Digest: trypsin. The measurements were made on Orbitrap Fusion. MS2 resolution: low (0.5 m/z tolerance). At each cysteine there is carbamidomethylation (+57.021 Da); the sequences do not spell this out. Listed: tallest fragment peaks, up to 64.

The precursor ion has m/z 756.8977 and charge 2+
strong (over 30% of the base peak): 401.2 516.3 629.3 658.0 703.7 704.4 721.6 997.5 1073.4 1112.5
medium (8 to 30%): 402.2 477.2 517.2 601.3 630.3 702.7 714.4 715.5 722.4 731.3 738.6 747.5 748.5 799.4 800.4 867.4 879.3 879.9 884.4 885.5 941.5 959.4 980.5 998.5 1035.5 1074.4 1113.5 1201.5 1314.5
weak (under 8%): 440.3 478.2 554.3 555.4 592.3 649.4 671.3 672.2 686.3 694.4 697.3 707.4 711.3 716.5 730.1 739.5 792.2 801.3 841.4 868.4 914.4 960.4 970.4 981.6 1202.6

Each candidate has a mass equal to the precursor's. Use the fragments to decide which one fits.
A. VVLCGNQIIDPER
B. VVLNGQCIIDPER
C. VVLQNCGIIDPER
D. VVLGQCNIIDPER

Option C, VVLQNCGIIDPER.

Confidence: near certain
Marked peaks: 401.2 y3, 402.2 y3 13C, 440.3 b4, 516.3 y4, 517.2 y4 13C, 554.3 b5, 592.3 y10-H2O 2+, 601.3 y10 2+, 629.3 y5, 630.3 y5 13C, 658.0 y11 2+, 686.3 a6, 697.3 b6-NH3, 707.4 y12 2+, 714.4 b6, 799.4 y7, 800.4 y7 13C, 867.4 b8-NH3, 868.4 b8-NH3 13C, 884.4 b8, 885.5 b8 13C, 941.5 y8-H2O, 959.4 y8, 960.4 y8 13C, 980.5 b9-NH3, 981.6 b9-NH3 13C, 997.5 b9, 998.5 b9 13C, 1073.4 y9, 1074.4 y9 13C, 1112.5 b10, 1113.5 b10 13C, 1201.5 y10, 1202.6 y10 13C, 1314.5 y11